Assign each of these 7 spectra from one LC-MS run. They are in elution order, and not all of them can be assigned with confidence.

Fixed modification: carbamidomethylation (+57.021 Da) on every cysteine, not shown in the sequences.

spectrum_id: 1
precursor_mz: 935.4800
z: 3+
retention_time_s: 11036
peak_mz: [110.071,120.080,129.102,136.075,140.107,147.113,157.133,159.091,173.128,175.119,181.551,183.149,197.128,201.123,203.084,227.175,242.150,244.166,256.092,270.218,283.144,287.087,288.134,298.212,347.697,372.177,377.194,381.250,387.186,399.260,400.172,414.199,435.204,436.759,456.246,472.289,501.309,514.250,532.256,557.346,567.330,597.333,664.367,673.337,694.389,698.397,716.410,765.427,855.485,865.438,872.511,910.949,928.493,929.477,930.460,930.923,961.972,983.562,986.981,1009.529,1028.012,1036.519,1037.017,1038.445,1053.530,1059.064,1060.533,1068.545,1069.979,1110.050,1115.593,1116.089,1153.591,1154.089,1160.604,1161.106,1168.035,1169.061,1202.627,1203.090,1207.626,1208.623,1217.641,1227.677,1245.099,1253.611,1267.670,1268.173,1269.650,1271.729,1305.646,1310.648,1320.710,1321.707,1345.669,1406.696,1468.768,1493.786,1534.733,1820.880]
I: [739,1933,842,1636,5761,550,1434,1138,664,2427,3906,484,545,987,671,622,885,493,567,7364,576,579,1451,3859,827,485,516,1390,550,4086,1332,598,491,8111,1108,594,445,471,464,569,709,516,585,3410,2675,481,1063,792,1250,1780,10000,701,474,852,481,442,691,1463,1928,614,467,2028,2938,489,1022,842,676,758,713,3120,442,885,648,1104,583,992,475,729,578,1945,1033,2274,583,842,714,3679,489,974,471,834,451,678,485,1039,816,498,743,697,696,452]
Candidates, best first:
* K[Propionyl]LTWFVNEGLVDGWDDPRFPTVR selected as M+1 40%
Ions assigned: y7 872.51 | y7^2 436.76 | a2 270.22 | b3 399.26 | b2 298.21 | y21^2 1253.61 | y11^2 673.34 | y19^2 1110.05 | y18^2 isotope 1037.02 | y1 175.12 | y18^2 1036.52 | y20^2 1203.09 | imm. F 120.08 | y17^2 986.98 | y15^2 865.44 | int(TW) 288.13 | a1 157.13 | b3-H2O 381.25 | y7-NH3 855.49 | imm. W 159.09 | int(TV) 201.12 | precursor-NH3^3 929.48 | y11 1345.67 | y21-NH3^2 1245.10 | b4-H2O 567.33 | int(TV-CO) 173.13 | int(NEGL) 414.20 | y4 472.29 | int(TWF) 435.20 | int(PRFPTV) 698.40 | b7-NH3 928.49

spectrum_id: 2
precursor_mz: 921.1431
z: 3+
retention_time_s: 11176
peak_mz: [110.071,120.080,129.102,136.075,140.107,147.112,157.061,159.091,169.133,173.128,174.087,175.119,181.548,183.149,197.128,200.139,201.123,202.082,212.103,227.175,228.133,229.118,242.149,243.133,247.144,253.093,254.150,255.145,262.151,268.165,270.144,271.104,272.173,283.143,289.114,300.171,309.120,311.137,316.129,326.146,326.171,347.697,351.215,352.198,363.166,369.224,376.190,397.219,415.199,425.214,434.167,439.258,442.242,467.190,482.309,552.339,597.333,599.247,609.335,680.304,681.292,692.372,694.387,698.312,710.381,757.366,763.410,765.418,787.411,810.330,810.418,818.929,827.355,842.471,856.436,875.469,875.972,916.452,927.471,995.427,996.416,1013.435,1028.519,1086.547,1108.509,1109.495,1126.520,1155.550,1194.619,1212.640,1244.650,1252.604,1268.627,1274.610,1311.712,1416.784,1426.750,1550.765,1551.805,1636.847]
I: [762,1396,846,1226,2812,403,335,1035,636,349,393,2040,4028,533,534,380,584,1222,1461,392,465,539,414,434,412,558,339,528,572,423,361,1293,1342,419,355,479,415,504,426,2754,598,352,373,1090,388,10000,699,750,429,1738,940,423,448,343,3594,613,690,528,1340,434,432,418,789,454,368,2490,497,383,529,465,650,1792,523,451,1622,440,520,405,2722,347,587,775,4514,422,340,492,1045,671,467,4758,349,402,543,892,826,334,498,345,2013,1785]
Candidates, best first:
* NSSYFVEWIPNNVK[Propionyl]VAVCDIPPR selected as M+1 75%
* NSSYFVEWIPNN[Deamidated]VK[Propionyl]VAVCDIPPR 10%
* NSSYFVEWIPN[Deamidated]NVK[Propionyl]VAVCDIPPR 5%
A deamidated peptide is hard to tell from a heavier isotope of the unmodified one.
Ions assigned, assuming the first: y3 369.22 | y4 482.31 | int(PNN) 326.15 | y8 927.47 | y6 757.37 | y1 175.12 | int(PNNV) 425.21 | y7 856.44 | int(PN) 212.10 | imm. F 120.08 | y2 272.17 | int(PNNVK[Propionyl]) 609.34 | b3-H2O 271.10 | imm. Y 136.08 | b2 202.08 | y3-NH3 352.20 | b9 1126.52 | imm. W 159.09 | b4-H2O 434.17 | b8 1013.44 | y5 597.33 | int(DIP) 326.17 | b8-NH3 996.42 | int(VE-CO) 201.12 | int(VE) 229.12 | y2-NH3 255.15 | b5 599.25 | b7 827.36 | int(YF) 311.14 | b9-NH3 1109.50 | int(WI) 300.17 | b7-NH3 810.33 | b6 698.31 | b6-H2O 680.30 | b6-NH3 681.29 | int(VEW) 415.20 | int(EW) 316.13 | int(YF-CO) 283.14 | int(FV) 247.14 | a2 174.09 | y3-H2O 351.22 | b3 289.11 | b8-H2O 995.43 | b9-H2O 1108.51

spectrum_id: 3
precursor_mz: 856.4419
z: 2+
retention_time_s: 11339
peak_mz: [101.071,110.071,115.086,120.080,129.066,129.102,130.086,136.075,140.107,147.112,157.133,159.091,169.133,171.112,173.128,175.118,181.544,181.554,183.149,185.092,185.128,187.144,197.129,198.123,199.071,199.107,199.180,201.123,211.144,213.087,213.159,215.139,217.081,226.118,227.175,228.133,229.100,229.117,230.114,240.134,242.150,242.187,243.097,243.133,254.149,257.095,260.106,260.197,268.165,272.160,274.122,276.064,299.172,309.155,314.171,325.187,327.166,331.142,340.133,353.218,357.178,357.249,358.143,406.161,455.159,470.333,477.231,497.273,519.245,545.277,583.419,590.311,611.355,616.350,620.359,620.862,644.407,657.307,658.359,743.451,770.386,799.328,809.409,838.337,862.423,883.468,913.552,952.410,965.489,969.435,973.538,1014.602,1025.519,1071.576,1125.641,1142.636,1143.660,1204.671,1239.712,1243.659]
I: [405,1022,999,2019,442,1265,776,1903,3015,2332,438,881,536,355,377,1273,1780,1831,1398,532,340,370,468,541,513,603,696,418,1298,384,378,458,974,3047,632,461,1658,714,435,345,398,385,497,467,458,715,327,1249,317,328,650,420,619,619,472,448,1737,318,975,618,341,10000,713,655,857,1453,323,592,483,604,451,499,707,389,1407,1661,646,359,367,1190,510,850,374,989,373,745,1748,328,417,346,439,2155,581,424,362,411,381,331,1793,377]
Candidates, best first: not identified

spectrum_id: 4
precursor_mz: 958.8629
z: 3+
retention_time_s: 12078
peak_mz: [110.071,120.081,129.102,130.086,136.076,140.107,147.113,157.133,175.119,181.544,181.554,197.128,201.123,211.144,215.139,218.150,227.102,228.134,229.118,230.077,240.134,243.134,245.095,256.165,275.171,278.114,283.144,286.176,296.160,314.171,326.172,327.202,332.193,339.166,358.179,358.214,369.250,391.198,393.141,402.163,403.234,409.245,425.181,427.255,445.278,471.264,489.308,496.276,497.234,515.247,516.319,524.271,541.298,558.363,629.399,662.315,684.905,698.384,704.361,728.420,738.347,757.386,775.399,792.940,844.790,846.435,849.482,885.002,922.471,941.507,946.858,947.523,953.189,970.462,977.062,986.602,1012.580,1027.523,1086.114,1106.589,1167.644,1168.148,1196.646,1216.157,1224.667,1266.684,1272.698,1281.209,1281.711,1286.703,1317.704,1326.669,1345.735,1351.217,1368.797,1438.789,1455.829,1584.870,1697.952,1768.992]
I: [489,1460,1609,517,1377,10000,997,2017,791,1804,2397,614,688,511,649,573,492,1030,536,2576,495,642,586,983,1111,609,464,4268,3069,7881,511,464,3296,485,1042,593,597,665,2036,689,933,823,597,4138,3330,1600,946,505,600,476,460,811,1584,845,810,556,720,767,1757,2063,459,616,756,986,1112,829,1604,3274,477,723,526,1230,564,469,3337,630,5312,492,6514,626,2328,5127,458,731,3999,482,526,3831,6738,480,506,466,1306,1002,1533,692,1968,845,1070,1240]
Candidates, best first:
* K[Propionyl]ELNYFAK[Propionyl]ALESPERPFLAILGGAK 90%
Ions assigned: b2 314.17 | y23^2 isotope 1281.71 | y20^2 1086.11 | y19^2 1012.58 | y21^2 isotope 1168.15 | a2 286.18 | b3 427.26 | y22^2 1224.67 | y23^2 1281.21 | y18^2 977.06 | y5 445.28 | y4 332.19 | y17^2 885.00 | b2-H2O 296.16 | y21^2 1167.64 | y14^2 728.42 | a1 157.13 | y14 1455.83 | b5 704.36 | y1-H2O 129.10 | y16^2 849.48 | b4 541.30 | y13 1368.80 | imm. F 120.08 | imm. Y 136.08 | y24^2 1345.74 | y17 1768.99 | y3 275.17 | y16 1697.95 | int(LN) 228.13 | y1 147.11 | y15^2 792.94 | int(AK[Propionyl]) 256.17 | int(FAK[Propionyl]) 403.23 | y6 558.36 | y15 1584.87 | b3-H2O 409.25 | b4-NH3 524.27 | y7 629.40 | y22-NH3^2 1216.16 | y13^2 684.91 | y2-NH3 201.12 | int(LNY) 391.20 | int(EL-CO) 215.14 | int(EL) 243.13 | y10 986.60 | b8 1106.59 | int(NY) 278.11 | int(K[Propionyl]AL) 369.25 | int(NYF) 425.18 | int(PFL) 358.21 | y2 218.15 | precursor-NH3^3 953.19 | b10-H2O 1272.70 | y1-NH3 130.09 | int(PE) 227.10 | b7 922.47 | int(AK[Propionyl]A) 327.20

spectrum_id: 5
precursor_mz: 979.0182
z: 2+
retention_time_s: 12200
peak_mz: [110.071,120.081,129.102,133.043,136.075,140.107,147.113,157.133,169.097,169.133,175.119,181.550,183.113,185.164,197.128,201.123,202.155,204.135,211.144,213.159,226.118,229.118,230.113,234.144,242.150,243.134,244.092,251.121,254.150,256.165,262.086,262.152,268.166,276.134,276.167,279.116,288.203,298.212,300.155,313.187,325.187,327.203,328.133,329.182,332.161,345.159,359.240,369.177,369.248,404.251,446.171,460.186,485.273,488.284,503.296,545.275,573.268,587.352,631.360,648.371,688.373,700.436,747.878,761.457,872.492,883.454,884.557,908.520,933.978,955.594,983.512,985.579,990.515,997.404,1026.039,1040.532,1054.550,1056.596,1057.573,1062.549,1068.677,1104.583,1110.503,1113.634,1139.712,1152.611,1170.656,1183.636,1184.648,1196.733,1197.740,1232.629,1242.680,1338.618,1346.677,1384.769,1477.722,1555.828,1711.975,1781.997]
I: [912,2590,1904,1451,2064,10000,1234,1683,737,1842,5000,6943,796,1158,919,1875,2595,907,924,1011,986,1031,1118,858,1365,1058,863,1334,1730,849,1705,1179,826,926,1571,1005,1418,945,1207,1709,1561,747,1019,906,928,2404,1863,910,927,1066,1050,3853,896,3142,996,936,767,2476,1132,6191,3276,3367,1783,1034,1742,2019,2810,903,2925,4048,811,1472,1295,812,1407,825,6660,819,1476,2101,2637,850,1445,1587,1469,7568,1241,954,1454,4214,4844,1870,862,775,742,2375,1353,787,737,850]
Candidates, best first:
* K[Propionyl]CDISLQFFLPFSLGK selected as M+1 40%
Ions assigned: y6 648.37 | b3 460.19 | imm. F 120.08 | b2 345.16 | y1-H2O 129.10 | a1 157.13 | imm. C(cam) 133.04 | y1 147.11 | y4 404.25 | y7 761.46 | b2-NH3 328.13 | a4 545.28 | y2 204.14 | y8 908.52 | b4 573.27

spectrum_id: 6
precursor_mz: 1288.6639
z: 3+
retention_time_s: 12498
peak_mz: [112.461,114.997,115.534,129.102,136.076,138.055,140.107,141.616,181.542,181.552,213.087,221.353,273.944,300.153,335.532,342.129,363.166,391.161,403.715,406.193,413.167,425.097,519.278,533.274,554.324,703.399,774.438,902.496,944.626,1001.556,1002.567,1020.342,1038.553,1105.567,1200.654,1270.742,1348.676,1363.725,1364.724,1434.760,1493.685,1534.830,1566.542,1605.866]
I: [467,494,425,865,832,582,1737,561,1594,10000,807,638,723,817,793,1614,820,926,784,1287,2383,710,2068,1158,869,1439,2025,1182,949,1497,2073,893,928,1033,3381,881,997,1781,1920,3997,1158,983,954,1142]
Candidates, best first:
* LLQDFFN[Deamidated]GK[Propionyl]ELNKSINPDEAVAYGAAVQAAILSGDK 20%
* LLQDFFNGK[Propionyl]ELNKSINPDEAVAYGAAVQAAILSGDK selected as M+1 5%
A deamidated peptide is hard to tell from a heavier isotope of the unmodified one.
Ions assigned, assuming the first: y15 1434.76 | y13 1200.65 | int(PDEA) 413.17 | y5 519.28 | y8 774.44 | y14 isotope 1364.72 | y14 1363.73 | int(PDE) 342.13 | y10 1001.56 | y7 703.40 | y4 406.19 | y9 902.50 | int(QDF) 391.16 | y1-H2O 129.10 | imm. Y 136.08 | int(AYGA) 363.17

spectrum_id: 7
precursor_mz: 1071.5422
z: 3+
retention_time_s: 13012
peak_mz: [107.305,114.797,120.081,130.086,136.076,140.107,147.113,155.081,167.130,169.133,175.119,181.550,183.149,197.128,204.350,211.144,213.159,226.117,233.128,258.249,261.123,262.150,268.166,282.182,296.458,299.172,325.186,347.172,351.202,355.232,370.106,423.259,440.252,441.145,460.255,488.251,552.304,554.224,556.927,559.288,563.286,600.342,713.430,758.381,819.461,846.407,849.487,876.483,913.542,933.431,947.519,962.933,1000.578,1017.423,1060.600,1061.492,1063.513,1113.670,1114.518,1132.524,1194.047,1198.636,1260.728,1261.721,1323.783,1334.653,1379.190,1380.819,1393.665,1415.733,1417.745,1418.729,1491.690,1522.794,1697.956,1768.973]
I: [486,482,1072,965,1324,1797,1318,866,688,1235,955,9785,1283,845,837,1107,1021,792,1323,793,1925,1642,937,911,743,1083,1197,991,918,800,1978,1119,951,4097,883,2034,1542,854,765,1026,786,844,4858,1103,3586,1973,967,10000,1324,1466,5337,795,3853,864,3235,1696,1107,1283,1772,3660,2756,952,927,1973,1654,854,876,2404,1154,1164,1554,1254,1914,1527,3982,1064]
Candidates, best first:
* GYADSPSK[Propionyl]AGAAPYVQAFDSLLAGPVAEYLK 35%
Ions assigned: y8 876.48 | y9 947.52 | b12 1132.52 | y7 819.46 | y10 1060.60 | int(PYVQ) 488.25 | b12-H2O 1114.52 | b11 1061.49 | y4 552.30 | b9 933.43 | imm. Y 136.08 | y1 147.11 | int(AGPV) 325.19 | y3 423.26 | int(VQA) 299.17 | imm. F 120.08 | int(PYVQA) 559.29 | int(QAF) 347.17 | y1-NH3 130.09 | int(PSK[Propionyl]A) 440.25 | int(PVA) 268.17 | y12 1260.73 | int(LLAG) 355.23 | int(AGP) 226.12

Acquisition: Organisms in this study: Escherichia coli and Homo sapiens. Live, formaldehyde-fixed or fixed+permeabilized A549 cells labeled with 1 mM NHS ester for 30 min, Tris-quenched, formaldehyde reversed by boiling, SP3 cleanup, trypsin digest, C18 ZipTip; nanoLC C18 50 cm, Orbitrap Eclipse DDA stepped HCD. Conditions of this sample: strain: A549; material: cells; treatment: 4% formaldehyde fixation; dose: 1 mM labeling reagent; time: 30 min labeling; medium: Ham's F-12K with 10% FBS. Protease for the digest: trypsin. The mass spectrometer used was Orbitrap Eclipse, with HCD as the fragmentation method.